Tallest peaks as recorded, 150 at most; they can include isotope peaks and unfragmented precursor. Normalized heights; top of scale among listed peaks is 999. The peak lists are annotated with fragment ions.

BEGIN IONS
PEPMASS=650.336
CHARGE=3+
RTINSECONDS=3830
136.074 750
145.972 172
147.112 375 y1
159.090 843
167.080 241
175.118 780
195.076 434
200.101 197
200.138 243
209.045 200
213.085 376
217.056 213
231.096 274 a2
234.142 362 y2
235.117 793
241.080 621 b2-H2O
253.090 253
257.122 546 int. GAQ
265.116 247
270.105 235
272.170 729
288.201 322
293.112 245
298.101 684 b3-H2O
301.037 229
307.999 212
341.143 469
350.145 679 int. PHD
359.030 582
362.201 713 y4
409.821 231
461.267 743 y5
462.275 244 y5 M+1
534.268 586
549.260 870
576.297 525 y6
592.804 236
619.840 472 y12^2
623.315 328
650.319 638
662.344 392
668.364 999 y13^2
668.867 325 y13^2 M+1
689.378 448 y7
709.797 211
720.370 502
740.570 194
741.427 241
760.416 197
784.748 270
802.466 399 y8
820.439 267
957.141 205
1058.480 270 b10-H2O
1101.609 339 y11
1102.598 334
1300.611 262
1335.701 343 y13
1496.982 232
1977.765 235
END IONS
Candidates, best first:
1. EEGAQVPHDLAIIDVGASK - firm
Modifications: none
Formula: C84H137N23O30
Bond coverage: 10 of 18
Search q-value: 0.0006
Protein's organism: Nitrospira moscoviensis

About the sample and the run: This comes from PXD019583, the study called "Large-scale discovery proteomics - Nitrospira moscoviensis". Organism of origin: Nitrospira moscoviensis. Sample details: run type: fraction series; strain: M-1; genome: NZ_CP011801.1; material: cells; medium: NOB mineral salts medium with nitrite; setting: membrane bioreactor, steady state; extract: soluble protein fraction, high pH reversed-phase fractionated; fraction: high pH fraction 3. Protein digestion was performed with trypsin. Instrument of acquisition: Q Exactive.